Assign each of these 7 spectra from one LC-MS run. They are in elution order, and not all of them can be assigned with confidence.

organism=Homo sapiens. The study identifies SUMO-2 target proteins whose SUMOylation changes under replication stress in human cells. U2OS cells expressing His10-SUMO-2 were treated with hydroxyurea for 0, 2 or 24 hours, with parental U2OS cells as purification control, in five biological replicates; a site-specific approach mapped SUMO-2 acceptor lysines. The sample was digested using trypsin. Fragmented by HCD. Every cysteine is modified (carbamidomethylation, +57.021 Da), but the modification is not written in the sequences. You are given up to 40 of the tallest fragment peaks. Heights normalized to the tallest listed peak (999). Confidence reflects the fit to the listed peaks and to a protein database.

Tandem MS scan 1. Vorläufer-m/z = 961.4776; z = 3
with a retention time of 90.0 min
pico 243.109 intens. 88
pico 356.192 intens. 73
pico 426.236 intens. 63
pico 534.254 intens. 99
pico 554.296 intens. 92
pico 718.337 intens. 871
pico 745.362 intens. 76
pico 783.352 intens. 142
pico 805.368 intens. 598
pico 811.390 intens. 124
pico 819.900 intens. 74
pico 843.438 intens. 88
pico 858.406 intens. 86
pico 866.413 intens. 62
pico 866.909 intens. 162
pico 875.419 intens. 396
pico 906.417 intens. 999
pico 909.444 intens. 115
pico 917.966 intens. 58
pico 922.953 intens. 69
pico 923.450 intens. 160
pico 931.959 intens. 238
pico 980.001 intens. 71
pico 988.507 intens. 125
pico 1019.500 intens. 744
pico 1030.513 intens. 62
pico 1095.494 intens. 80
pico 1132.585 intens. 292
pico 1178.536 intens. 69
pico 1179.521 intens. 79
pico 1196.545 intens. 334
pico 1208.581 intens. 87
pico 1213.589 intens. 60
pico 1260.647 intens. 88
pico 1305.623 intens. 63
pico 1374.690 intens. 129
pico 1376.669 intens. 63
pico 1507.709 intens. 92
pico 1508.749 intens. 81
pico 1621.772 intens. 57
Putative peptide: FAGQNQHPSGATPTLNQLLTSPSPMMR at M+1 - 90%
Chemical formula: C123H197N37O39S2; Backbone bonds with an ion: 11 of 26; Organism: Homo sapiens; Order not fixed by the main ion series: F1-H7, P8-A11, P13-L15, P22-S23, P24-R27
Peak labels:
pico 243.109 intens. 88 <int. QN>
pico 356.192 intens. 73 <int. LNQ>
pico 426.236 intens. 63 <int. PTLN>
pico 534.254 intens. 99 <y4>
pico 554.296 intens. 92 <int. PTLNQ>
pico 718.337 intens. 871 <y6>
pico 745.362 intens. 76 <b15-H2O^2>
pico 783.352 intens. 142 <b7>
pico 805.368 intens. 598 <y7>
pico 811.390 intens. 124 <b16^2>
pico 819.900 intens. 74 <?>
pico 843.438 intens. 88 <y15^2>
pico 858.406 intens. 86 <?>
pico 866.413 intens. 62 <b17-H2O^2>
pico 866.909 intens. 162 <b17-NH3^2>
pico 875.419 intens. 396 <b17^2>
pico 906.417 intens. 999 <y8>
pico 909.444 intens. 115 <?>
pico 917.966 intens. 58 <?>
pico 922.953 intens. 69 <b18-H2O^2>
pico 923.450 intens. 160 <b18-NH3^2>
pico 931.959 intens. 238 <b18^2>
pico 980.001 intens. 71 <?>
pico 988.507 intens. 125 <b19^2>
pico 1019.500 intens. 744 <y9>
pico 1030.513 intens. 62 <b20-NH3^2>
pico 1095.494 intens. 80 <b11>
pico 1132.585 intens. 292 <y10>
pico 1178.536 intens. 69 <b12-H2O>
pico 1179.521 intens. 79 <b12-NH3>
pico 1196.545 intens. 334 <b12>
pico 1208.581 intens. 87 <?>
pico 1213.589 intens. 60 <?>
pico 1260.647 intens. 88 <y11>
pico 1305.623 intens. 63 <?>
pico 1374.690 intens. 129 <y12>
pico 1376.669 intens. 63 <?>
pico 1507.709 intens. 92 <?>
pico 1508.749 intens. 81 <?>
pico 1621.772 intens. 57 <b16>

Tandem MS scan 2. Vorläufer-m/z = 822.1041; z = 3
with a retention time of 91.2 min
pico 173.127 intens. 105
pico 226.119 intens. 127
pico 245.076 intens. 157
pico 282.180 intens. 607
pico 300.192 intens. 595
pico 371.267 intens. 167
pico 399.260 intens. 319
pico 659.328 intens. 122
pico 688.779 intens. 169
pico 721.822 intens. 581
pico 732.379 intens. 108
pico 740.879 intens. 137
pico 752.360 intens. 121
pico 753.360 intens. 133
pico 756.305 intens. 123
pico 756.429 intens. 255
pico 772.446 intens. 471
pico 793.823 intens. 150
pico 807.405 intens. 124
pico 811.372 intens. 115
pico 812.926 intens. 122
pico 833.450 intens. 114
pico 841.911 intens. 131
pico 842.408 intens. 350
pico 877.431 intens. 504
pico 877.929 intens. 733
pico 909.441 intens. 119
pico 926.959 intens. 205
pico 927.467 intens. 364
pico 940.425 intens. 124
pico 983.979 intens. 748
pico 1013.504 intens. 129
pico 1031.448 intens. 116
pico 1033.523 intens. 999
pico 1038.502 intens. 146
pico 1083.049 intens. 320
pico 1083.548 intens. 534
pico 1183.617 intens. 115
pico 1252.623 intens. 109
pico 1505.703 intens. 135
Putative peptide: VSLVVNVASDCQLTDRNYLGLK - 90%
Chemical formula: C106H178N30O35S; Backbone bonds with an ion: 7 of 21; Organism: Homo sapiens; Order not fixed by the main ion series: V1-L3, S9-D10, C11-K22
Peak labels:
pico 173.127 intens. 105 <?>
pico 226.119 intens. 127 <?>
pico 245.076 intens. 157 <?>
pico 282.180 intens. 607 <b3-H2O>
pico 300.192 intens. 595 <b3>
pico 371.267 intens. 167 <a4>
pico 399.260 intens. 319 <b4>
pico 659.328 intens. 122 <?>
pico 688.779 intens. 169 <?>
pico 721.822 intens. 581 <?>
pico 732.379 intens. 108 <y12-NH3^2>
pico 740.879 intens. 137 <y12^2>
pico 752.360 intens. 121 <?>
pico 753.360 intens. 133 <?>
pico 756.305 intens. 123 <?>
pico 756.429 intens. 255 <?>
pico 772.446 intens. 471 <?>
pico 793.823 intens. 150 <?>
pico 807.405 intens. 124 <?>
pico 811.372 intens. 115 <?>
pico 812.926 intens. 122 <?>
pico 833.450 intens. 114 <?>
pico 841.911 intens. 131 <y14^2>
pico 842.408 intens. 350 <?>
pico 877.431 intens. 504 <y15^2>
pico 877.929 intens. 733 <y15^2 isotope>
pico 909.441 intens. 119 <?>
pico 926.959 intens. 205 <y16^2>
pico 927.467 intens. 364 <b17-H2O^2>
pico 940.425 intens. 124 <?>
pico 983.979 intens. 748 <y17^2>
pico 1013.504 intens. 129 <?>
pico 1031.448 intens. 116 <?>
pico 1033.523 intens. 999 <y18^2>
pico 1038.502 intens. 146 <?>
pico 1083.049 intens. 320 <y19^2>
pico 1083.548 intens. 534 <y19^2 isotope>
pico 1183.617 intens. 115 <?>
pico 1252.623 intens. 109 <?>
pico 1505.703 intens. 135 <?>

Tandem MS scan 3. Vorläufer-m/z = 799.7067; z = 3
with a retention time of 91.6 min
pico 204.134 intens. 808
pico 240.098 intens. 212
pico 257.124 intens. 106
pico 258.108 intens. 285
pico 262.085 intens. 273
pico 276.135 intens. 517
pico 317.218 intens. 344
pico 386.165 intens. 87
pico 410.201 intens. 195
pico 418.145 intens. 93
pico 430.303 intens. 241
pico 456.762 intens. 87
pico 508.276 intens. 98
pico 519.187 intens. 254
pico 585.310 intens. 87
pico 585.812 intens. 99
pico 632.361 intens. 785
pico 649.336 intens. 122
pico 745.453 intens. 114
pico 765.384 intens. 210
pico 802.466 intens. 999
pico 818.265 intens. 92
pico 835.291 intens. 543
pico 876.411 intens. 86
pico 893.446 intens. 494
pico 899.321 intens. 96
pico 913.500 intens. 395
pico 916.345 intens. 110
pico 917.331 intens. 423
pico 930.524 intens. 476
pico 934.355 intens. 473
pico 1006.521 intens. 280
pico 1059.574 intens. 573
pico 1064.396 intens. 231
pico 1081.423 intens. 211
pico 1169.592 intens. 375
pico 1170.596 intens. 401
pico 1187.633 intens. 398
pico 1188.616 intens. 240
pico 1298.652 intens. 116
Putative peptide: TCQENSDVFQQEQGISDLLGK at M+1 - 90%
Chemical formula: C99H158N28O39S; Backbone bonds with an ion: 14 of 20; Organism: Homo sapiens; Order not fixed by the main ion series: T1-C2, Q3-E4, N5-D7, S16-D17, G20-K21
Peak labels:
pico 204.134 intens. 808 <y2>
pico 240.098 intens. 212 <int. QE-H2O>
pico 257.124 intens. 106 <int. QQ>
pico 258.108 intens. 285 <int. QE>
pico 262.085 intens. 273 <b2>
pico 276.135 intens. 517 <int. FQ>
pico 317.218 intens. 344 <y3>
pico 386.165 intens. 87 <int. QQE>
pico 410.201 intens. 195 <?>
pico 418.145 intens. 93 <?>
pico 430.303 intens. 241 <y4>
pico 456.762 intens. 87 <y9-H2O^2>
pico 508.276 intens. 98 <?>
pico 519.187 intens. 254 <b4>
pico 585.310 intens. 87 <y11-H2O^2>
pico 585.812 intens. 99 <y11-H2O^2 isotope>
pico 632.361 intens. 785 <y6>
pico 649.336 intens. 122 <y12-H2O^2>
pico 745.453 intens. 114 <y7>
pico 765.384 intens. 210 <?>
pico 802.466 intens. 999 <y8>
pico 818.265 intens. 92 <b7-NH3>
pico 835.291 intens. 543 <b7>
pico 876.411 intens. 86 <?>
pico 893.446 intens. 494 <?>
pico 899.321 intens. 96 <?>
pico 913.500 intens. 395 <y9-NH3>
pico 916.345 intens. 110 <b8-H2O>
pico 917.331 intens. 423 <b8-NH3>
pico 930.524 intens. 476 <y9>
pico 934.355 intens. 473 <b8>
pico 1006.521 intens. 280 <?>
pico 1059.574 intens. 573 <y10>
pico 1064.396 intens. 231 <b9-NH3>
pico 1081.423 intens. 211 <b9>
pico 1169.592 intens. 375 <?>
pico 1170.596 intens. 401 <y11-NH3>
pico 1187.633 intens. 398 <y11>
pico 1188.616 intens. 240 <?>
pico 1298.652 intens. 116 <y12-NH3>

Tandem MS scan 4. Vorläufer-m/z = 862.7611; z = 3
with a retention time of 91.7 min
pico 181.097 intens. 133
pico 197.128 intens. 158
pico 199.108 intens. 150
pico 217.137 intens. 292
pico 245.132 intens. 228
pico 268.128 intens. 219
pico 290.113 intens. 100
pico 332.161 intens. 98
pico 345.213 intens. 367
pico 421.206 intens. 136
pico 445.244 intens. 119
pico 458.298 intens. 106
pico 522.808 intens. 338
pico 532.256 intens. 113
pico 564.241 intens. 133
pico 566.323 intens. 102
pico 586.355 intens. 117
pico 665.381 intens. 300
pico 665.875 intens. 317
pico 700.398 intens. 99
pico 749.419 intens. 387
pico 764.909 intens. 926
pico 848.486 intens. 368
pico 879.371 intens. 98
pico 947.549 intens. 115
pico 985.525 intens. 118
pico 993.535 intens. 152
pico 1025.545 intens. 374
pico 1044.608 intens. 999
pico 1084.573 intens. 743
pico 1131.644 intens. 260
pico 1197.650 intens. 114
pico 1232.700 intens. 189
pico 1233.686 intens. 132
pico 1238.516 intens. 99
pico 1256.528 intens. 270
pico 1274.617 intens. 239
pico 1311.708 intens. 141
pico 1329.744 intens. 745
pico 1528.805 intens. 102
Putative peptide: LMETSMGFSSNAPTSPVVYQLPTK at M+1 - 90%
Chemical formula: C114H181N27O37S2; Backbone bonds with an ion: 11 of 23; Organism: Homo sapiens; Order not fixed by the main ion series: L1-M2, E3-A12, P22-K24
Peak labels:
pico 181.097 intens. 133 <int. PT-H2O>
pico 197.128 intens. 158 <int. PV>
pico 199.108 intens. 150 <int. PT>
pico 217.137 intens. 292 <a2>
pico 245.132 intens. 228 <b2>
pico 268.128 intens. 219 <?>
pico 290.113 intens. 100 <?>
pico 332.161 intens. 98 <?>
pico 345.213 intens. 367 <y3>
pico 421.206 intens. 136 <?>
pico 445.244 intens. 119 <?>
pico 458.298 intens. 106 <y4>
pico 522.808 intens. 338 <y9^2>
pico 532.256 intens. 113 <?>
pico 564.241 intens. 133 <?>
pico 566.323 intens. 102 <y10^2>
pico 586.355 intens. 117 <y5>
pico 665.381 intens. 300 <y12^2>
pico 665.875 intens. 317 <?>
pico 700.398 intens. 99 <int. PVVYQL>
pico 749.419 intens. 387 <y6>
pico 764.909 intens. 926 <?>
pico 848.486 intens. 368 <y7>
pico 879.371 intens. 98 <b8-H2O>
pico 947.549 intens. 115 <y8>
pico 985.525 intens. 118 <?>
pico 993.535 intens. 152 <?>
pico 1025.545 intens. 374 <?>
pico 1044.608 intens. 999 <y9>
pico 1084.573 intens. 743 <?>
pico 1131.644 intens. 260 <y10>
pico 1197.650 intens. 114 <?>
pico 1232.700 intens. 189 <y11>
pico 1233.686 intens. 132 <?>
pico 1238.516 intens. 99 <b12-H2O>
pico 1256.528 intens. 270 <b12>
pico 1274.617 intens. 239 <?>
pico 1311.708 intens. 141 <?>
pico 1329.744 intens. 745 <y12>
pico 1528.805 intens. 102 <?>

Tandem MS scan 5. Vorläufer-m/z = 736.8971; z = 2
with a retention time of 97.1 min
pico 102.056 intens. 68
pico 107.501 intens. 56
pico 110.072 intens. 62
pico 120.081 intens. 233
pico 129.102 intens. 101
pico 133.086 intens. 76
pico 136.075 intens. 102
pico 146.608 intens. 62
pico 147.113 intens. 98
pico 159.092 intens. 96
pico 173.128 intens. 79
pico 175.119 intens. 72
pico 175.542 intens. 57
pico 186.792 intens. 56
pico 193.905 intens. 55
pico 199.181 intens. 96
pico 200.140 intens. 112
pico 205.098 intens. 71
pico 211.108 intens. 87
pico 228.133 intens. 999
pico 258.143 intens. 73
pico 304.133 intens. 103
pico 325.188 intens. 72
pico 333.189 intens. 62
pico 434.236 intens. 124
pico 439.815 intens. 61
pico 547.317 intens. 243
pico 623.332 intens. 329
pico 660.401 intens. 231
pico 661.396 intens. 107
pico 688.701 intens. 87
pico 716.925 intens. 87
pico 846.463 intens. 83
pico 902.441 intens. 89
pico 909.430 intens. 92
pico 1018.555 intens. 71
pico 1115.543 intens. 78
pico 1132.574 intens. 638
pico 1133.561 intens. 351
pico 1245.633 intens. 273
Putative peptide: LNLN[+0.9840]GNWLLTASR - 80%; or LNLNGN[+0.9840]WLLTASR - 20%
The doubt is over which residue is modified.
Organism: Homo sapiens
Peak labels for the leading candidate:
pico 102.056 intens. 68 <?>
pico 107.501 intens. 56 <?>
pico 110.072 intens. 62 <?>
pico 120.081 intens. 233 <?>
pico 129.102 intens. 101 <?>
pico 133.086 intens. 76 <?>
pico 136.075 intens. 102 <?>
pico 146.608 intens. 62 <?>
pico 147.113 intens. 98 <?>
pico 159.092 intens. 96 <Imm-W>
pico 173.128 intens. 79 <?>
pico 175.119 intens. 72 <y1>
pico 175.542 intens. 57 <?>
pico 186.792 intens. 56 <?>
pico 193.905 intens. 55 <?>
pico 199.181 intens. 96 <?>
pico 200.140 intens. 112 <a2>
pico 205.098 intens. 71 <?>
pico 211.108 intens. 87 <b2-NH3>
pico 228.133 intens. 999 <b2>
pico 258.143 intens. 73 <?>
pico 304.133 intens. 103 <?>
pico 325.188 intens. 72 <?>
pico 333.189 intens. 62 <y3>
pico 434.236 intens. 124 <y4>
pico 439.815 intens. 61 <?>
pico 547.317 intens. 243 <y5>
pico 623.332 intens. 329 <y11^2>
pico 660.401 intens. 231 <y6>
pico 661.396 intens. 107 <?>
pico 688.701 intens. 87 <?>
pico 716.925 intens. 87 <?>
pico 846.463 intens. 83 <?>
pico 902.441 intens. 89 <?>
pico 909.430 intens. 92 <?>
pico 1018.555 intens. 71 <?>
pico 1115.543 intens. 78 <y10-NH3>
pico 1132.574 intens. 638 <y10>
pico 1133.561 intens. 351 <?>
pico 1245.633 intens. 273 <?>

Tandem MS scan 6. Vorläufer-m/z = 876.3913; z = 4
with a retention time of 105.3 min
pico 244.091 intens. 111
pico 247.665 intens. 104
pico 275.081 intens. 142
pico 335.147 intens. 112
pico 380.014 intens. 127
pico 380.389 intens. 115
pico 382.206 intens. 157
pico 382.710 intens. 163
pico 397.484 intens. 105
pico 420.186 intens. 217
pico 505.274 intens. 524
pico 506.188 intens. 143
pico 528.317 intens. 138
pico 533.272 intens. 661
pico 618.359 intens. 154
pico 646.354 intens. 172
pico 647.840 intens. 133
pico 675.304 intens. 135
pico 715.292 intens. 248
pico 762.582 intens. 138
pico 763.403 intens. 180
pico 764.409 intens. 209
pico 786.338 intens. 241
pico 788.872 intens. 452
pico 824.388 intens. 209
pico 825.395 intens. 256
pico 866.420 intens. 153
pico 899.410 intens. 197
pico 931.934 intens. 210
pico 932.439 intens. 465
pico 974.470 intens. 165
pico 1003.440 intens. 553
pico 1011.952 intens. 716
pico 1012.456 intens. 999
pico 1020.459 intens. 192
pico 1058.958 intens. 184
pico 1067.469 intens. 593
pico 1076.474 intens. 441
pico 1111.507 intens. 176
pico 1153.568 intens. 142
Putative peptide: AGAGYILEDFNEAQ[+0.9840]CNTAYQCLLIADQHCR - 40%; or AGAGYILEDFN[+0.9840]EAQCNTAYQCLLIADQHCR - 35%; or AGAGYILEDFNEAQCN[+0.9840]TAYQCLLIADQHCR - 5%
The doubt is over which residue is modified.
Organism: Homo sapiens
Peak labels for the leading candidate:
pico 244.091 intens. 111 <int. NE>
pico 247.665 intens. 104 <?>
pico 275.081 intens. 142 <int. CN>
pico 335.147 intens. 112 <y2>
pico 380.014 intens. 127 <?>
pico 380.389 intens. 115 <?>
pico 382.206 intens. 157 <?>
pico 382.710 intens. 163 <?>
pico 397.484 intens. 105 <?>
pico 420.186 intens. 217 <b5>
pico 505.274 intens. 524 <a6>
pico 506.188 intens. 143 <int. EDFN>
pico 528.317 intens. 138 <?>
pico 533.272 intens. 661 <b6>
pico 618.359 intens. 154 <a7>
pico 646.354 intens. 172 <b7>
pico 647.840 intens. 133 <?>
pico 675.304 intens. 135 <?>
pico 715.292 intens. 248 <y5>
pico 762.582 intens. 138 <?>
pico 763.403 intens. 180 <?>
pico 764.409 intens. 209 <?>
pico 786.338 intens. 241 <y6>
pico 788.872 intens. 452 <y12^2>
pico 824.388 intens. 209 <y13^2>
pico 825.395 intens. 256 <?>
pico 866.420 intens. 153 <?>
pico 899.410 intens. 197 <y7>
pico 931.934 intens. 210 <y15^2>
pico 932.439 intens. 465 <y15^2 isotope>
pico 974.470 intens. 165 <?>
pico 1003.440 intens. 553 <y16-NH3^2>
pico 1011.952 intens. 716 <y16^2>
pico 1012.456 intens. 999 <y16^2 isotope>
pico 1020.459 intens. 192 <?>
pico 1058.958 intens. 184 <?>
pico 1067.469 intens. 593 <y17-H2O^2>
pico 1076.474 intens. 441 <y17^2>
pico 1111.507 intens. 176 <?>
pico 1153.568 intens. 142 <?>

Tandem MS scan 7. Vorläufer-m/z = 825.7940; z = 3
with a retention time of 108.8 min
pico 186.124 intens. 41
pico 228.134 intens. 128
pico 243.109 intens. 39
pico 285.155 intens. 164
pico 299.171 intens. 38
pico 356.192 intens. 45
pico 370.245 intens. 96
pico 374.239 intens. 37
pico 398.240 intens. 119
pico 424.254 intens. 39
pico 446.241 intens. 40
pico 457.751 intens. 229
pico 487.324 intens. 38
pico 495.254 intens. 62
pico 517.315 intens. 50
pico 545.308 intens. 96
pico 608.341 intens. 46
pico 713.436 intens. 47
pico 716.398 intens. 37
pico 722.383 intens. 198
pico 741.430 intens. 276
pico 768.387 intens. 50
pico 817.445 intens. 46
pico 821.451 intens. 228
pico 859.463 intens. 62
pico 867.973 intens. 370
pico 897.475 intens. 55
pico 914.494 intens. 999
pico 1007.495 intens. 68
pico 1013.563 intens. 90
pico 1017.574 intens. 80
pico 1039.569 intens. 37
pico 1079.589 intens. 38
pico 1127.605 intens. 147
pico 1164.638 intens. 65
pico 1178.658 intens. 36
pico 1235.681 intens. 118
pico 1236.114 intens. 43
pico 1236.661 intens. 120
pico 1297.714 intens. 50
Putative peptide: VQGIFPVPPGSVGINVPTNDLNLK - 99%
Chemical formula: C113H183N29O33; Backbone bonds with an ion: 15 of 23; Organism: Homo sapiens; Order not fixed by the main ion series: V1-Q2, P6-V7, P8-S11, N19-D20, N22-K24
Peak labels:
pico 186.124 intens. 41 <?>
pico 228.134 intens. 128 <b2>
pico 243.109 intens. 39 <?>
pico 285.155 intens. 164 <b3>
pico 299.171 intens. 38 <int. QGI>
pico 356.192 intens. 45 <?>
pico 370.245 intens. 96 <a4>
pico 374.239 intens. 37 <y3>
pico 398.240 intens. 119 <b4>
pico 424.254 intens. 39 <int. INVP>
pico 446.241 intens. 40 <int. QGIF>
pico 457.751 intens. 229 <y8^2>
pico 487.324 intens. 38 <y4>
pico 495.254 intens. 62 <int. PPGSVG>
pico 517.315 intens. 50 <a5>
pico 545.308 intens. 96 <b5>
pico 608.341 intens. 46 <?>
pico 713.436 intens. 47 <a7>
pico 716.398 intens. 37 <y6>
pico 722.383 intens. 198 <?>
pico 741.430 intens. 276 <b7>
pico 768.387 intens. 50 <?>
pico 817.445 intens. 46 <y7>
pico 821.451 intens. 228 <b8-NH3>
pico 859.463 intens. 62 <y17-NH3^2>
pico 867.973 intens. 370 <y17^2>
pico 897.475 intens. 55 <y8-NH3>
pico 914.494 intens. 999 <y8>
pico 1007.495 intens. 68 <?>
pico 1013.563 intens. 90 <y9>
pico 1017.574 intens. 80 <?>
pico 1039.569 intens. 37 <y20^2>
pico 1079.589 intens. 38 <b11>
pico 1127.605 intens. 147 <y10>
pico 1164.638 intens. 65 <?>
pico 1178.658 intens. 36 <b12>
pico 1235.681 intens. 118 <b13>
pico 1236.114 intens. 43 <?>
pico 1236.661 intens. 120 <?>
pico 1297.714 intens. 50 <y12>